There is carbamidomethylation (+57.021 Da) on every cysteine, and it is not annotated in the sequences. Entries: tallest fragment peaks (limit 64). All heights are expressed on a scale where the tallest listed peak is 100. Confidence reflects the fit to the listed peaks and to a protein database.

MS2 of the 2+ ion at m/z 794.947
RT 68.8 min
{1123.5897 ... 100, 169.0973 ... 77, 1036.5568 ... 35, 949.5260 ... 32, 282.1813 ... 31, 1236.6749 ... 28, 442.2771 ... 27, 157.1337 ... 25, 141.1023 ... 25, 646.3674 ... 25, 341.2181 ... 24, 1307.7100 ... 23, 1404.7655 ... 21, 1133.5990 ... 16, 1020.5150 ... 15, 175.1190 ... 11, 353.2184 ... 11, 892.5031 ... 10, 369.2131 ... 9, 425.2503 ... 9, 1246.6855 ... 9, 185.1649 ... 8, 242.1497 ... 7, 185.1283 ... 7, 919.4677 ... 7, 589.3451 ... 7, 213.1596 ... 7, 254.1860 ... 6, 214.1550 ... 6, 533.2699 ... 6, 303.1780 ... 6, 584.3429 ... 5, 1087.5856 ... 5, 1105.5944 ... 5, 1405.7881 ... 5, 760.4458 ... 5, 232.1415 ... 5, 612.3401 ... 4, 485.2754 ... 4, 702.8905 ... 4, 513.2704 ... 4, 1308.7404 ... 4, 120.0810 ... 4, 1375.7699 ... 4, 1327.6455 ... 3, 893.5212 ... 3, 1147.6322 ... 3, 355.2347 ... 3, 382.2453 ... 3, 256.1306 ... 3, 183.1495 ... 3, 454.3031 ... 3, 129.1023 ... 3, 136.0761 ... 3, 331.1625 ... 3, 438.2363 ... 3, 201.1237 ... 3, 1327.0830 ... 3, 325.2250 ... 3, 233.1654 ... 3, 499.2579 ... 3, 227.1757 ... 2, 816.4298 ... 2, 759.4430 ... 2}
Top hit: AIPAISSGVFGFPLGR
Conf.: near certain
Modified residues: none; Chemical formula: C75H117N19O19; Bond coverage: 12 of 15; Protein's organism: Homo sapiens; Order not shown by the fragments: A1-I2, V9-F10, P13-L14
Assignments: 175.1190 y1 | 232.1415 y2 | 442.2771 y4 | 589.3451 y5 | 646.3674 y6 | 892.5031 y8 | 949.5260 y9 | 1036.5568 y10 | 1123.5897 y11 | 1236.6749 y12 | 1307.7100 y13 | 1404.7655 y14 | 702.8905 y14++ | 185.1283 b2 | 282.1813 b3 | 353.2184 b4 | 425.2503 y4-NH3 | 157.1337 a2 | 254.1860 a3 | 325.2250 a4 | 141.1023 int. PA-CO | 169.0973 int. PA | 201.1237 int. IS | 331.1625 int. SSGV | 369.2131 int. PAIS | 513.2704 int. PAISSG | 120.0810 Imm-F

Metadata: Derived from Homo sapiens. The sample: clinical group: histologically normal; time: adult; material: monocytes; extract: basic reversed-phase peptide fractionation; method: basic reversed-phase fractionation, LTQ Orbitrap Elite; fraction: 07. Ion dissociation was performed by HCD.